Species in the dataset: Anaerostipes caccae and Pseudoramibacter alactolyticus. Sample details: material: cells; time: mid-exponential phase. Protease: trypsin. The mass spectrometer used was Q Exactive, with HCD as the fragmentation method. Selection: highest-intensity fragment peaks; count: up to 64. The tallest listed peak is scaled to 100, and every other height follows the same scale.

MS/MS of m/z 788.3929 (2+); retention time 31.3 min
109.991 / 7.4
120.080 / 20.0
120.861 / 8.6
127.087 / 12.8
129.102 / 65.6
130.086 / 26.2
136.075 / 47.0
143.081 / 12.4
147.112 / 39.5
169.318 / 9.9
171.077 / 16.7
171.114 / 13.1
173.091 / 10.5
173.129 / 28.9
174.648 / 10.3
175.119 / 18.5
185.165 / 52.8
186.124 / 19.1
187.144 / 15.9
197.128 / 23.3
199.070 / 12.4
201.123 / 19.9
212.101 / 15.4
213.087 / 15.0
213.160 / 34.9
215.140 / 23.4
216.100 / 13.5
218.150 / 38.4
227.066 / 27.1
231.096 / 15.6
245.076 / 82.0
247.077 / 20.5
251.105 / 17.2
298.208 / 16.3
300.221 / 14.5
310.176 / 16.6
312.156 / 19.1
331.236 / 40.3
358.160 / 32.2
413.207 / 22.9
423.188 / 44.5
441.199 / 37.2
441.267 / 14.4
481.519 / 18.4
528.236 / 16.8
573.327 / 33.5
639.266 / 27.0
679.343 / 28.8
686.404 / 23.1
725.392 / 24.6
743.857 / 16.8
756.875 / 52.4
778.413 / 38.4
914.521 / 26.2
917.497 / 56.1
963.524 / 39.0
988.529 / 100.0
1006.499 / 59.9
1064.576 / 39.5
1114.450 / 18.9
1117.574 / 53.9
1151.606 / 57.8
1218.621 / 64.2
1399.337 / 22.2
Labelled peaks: 147.112 is y1 | 218.150 is y2 | 331.236 is y3 | 917.497 is y8 | 988.529 is y9 | 1117.574 is y10 | 1218.621 is y11 | 245.076 is b2 | 358.160 is b3 | 129.102 is y1-H2O | 130.086 is y1-NH3 | 201.123 is y2-NH3 | 227.066 is b2-H2O | 441.199 is b4-H2O | 1114.450 is b10-H2O
Top hit: EDLTEAEENTIIAK (0.99)
Modifications: none
Elemental formula: C66H110N16O28
Theoretical neutral mass: 1574.7675 Da
Precursor error: +2.3 ppm
Intensity explained: 38%
Taxon: Anaerostipes caccae
Observed mass: 1574.771 Da